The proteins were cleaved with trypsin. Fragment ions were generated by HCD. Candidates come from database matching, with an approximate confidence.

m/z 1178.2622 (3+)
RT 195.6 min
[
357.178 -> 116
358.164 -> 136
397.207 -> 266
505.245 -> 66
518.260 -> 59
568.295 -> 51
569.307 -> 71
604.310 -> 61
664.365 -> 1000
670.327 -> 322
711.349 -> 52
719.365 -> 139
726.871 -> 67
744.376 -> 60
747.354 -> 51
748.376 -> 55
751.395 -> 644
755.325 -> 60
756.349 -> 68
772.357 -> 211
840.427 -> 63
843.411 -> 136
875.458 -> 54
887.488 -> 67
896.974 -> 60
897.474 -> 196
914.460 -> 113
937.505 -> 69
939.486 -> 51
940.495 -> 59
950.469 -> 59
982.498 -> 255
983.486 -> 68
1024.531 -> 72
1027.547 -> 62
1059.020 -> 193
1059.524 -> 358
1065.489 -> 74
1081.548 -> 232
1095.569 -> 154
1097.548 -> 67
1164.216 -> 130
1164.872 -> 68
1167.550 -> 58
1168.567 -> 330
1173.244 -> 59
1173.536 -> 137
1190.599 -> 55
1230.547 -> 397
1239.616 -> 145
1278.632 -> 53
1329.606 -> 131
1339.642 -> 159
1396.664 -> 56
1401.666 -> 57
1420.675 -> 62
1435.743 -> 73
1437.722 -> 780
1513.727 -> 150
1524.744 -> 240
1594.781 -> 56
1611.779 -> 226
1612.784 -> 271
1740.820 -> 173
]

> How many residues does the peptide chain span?
Peptide length = 33 residues.

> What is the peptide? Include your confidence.
(+43.01)-DKNNKEPIIEDILNLESSPTASGSSVSPGLYSK (confidence 0.98)

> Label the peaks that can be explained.
397.21  y3
664.37  y6
751.40  y7
937.51  y9
1024.53  y10
1081.55  y11
1168.57  y12
1239.62  y13
1437.72  y15
719.37  y15++
1524.74  y16
1611.78  y17
1740.82  y18
1097.55  y22++
772.36  b6
982.50  b8
1095.57  b9
1339.64  b11
670.33  b11++
726.87  b12++
840.43  b14++
896.97  b15++
1420.68  y15-NH3
755.33  b6-NH3
357.18  int. NLE
518.26  int. PGLYS
568.30  int. PIIED
1612.78  y17 M+1

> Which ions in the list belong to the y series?
y3, y6, y7, y9, y10, y11, y12, y13, y15, y16, y17, y18 and y22.